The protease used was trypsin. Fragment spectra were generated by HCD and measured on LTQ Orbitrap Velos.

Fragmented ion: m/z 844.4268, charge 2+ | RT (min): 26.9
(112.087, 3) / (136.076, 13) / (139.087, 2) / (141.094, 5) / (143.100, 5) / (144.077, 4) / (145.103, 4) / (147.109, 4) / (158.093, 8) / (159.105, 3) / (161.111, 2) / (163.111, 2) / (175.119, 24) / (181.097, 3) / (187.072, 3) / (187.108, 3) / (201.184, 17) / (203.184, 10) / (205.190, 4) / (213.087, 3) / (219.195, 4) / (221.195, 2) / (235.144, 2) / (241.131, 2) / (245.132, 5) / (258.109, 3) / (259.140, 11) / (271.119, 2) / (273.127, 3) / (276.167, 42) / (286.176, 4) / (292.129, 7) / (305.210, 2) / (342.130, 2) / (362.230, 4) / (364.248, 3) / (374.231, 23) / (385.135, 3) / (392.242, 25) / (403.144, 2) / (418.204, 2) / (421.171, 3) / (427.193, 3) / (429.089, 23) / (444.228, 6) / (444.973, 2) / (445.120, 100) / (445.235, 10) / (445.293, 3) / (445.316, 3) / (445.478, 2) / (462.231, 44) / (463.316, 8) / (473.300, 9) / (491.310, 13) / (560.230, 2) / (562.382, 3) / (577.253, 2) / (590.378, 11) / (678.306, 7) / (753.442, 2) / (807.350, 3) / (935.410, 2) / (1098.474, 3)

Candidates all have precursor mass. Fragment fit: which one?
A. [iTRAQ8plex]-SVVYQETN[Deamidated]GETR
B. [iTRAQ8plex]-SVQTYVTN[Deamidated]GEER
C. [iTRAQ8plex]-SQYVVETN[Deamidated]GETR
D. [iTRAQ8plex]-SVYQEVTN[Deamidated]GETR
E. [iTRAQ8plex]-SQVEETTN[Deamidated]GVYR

Result: A, [iTRAQ8plex]-SVVYQETN[Deamidated]GETR. b and y ions with a match: 12 for A, 3 for B, 7 for C, 7 for D and 2 for E.

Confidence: 0.99
Marked peaks: immonium R-NH3 at 112.087; immonium Y at 136.076; y1-NH3 at 158.093; y1 at 175.119; internal-GE at 187.072; internal-QE at 258.109; y2-NH3 at 259.140; y2 at 276.167; internal-YQ at 292.129; intact tag at 305.210; a1 at 364.248; b1 at 392.242; internal-ETN[Deamidated]G at 403.144; internal-YQE at 421.171; y4-H2O at 444.228; y4 at 462.231; a2 at 463.316; b2-H2O at 473.300; b2 at 491.310; y5-NH3 at 560.230; a3 at 562.382; y5 at 577.253; b3 at 590.378; y6 at 678.306; b4 at 753.442; y7 at 807.350; y8 at 935.410; y9 at 1098.474